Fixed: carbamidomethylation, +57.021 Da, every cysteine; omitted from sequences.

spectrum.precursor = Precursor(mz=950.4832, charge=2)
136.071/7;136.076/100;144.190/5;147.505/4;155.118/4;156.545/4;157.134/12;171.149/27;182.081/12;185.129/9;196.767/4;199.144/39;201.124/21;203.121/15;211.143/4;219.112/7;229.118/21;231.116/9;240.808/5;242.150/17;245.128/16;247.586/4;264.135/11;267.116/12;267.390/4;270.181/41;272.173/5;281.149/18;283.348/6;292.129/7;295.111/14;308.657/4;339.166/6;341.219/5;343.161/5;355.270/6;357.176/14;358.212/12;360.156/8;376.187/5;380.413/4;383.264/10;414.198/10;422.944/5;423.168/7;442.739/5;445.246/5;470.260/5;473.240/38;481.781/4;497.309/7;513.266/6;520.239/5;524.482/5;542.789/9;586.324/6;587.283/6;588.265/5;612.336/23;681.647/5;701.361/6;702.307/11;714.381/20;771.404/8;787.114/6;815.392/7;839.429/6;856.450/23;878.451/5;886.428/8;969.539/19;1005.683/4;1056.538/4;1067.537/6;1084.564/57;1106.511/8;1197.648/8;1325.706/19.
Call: VVAINDPFIDLQYMVY
Confidence in the match: confident
Modified residues: none
Precursor error: +1.6 ppm
Bonds covered: 12 of 15
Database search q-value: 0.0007
From protein: Glyceraldehyde-3-phosphate dehydrogenase (gapdhs, A0A8C4DAI2)
Protein positions: 69-84
Species: Dicentrarchus labrax
Observed mass: 1898.952 Da
Cleavage: one end was not made by the enzyme
Peak identities: y1 at 182.081, y2 at 281.149, b2 at 199.144, b3 at 270.181, b4 at 383.264, b5 at 497.309, b6 at 612.336, b8 at 856.450, b9 at 969.539, b10 at 1084.564, b11 at 1197.648, b12 at 1325.706, b8-NH3 at 839.429, b10-NH3 at 1067.537, a2 at 171.149, a4 at 355.270, int(AI-CO) at 157.134, int(AI) at 185.129, int(ID-CO) at 201.124, int(MV-CO) at 203.121, int(ID) at 229.118, int(MV) at 231.116, int(LQ) at 242.150, int(PF) at 245.128, int(QY-CO) at 264.135, int(YM-CO) at 267.116, int(QY) at 292.129, int(YM) at 295.111, int(IND) at 343.161, int(DLQ) at 357.176, int(PFI) at 358.212, int(DPF) at 360.156, int(FID) at 376.187, int(AIND) at 414.198, int(QYM) at 423.168, int(IDLQ) at 470.260, int(DPFI) at 473.240, int(DLQY) at 520.239, int(PFIDL) at 586.324, int(PFIDLQ) at 714.381, Y immonium at 136.076

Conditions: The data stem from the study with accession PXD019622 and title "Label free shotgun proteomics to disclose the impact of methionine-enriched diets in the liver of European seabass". Derived from Dicentrarchus labrax. Experimental condition: material: liver; time: 85 days of feeding. Enzyme used for proteolysis: trypsin. Data acquired on Q Exactive.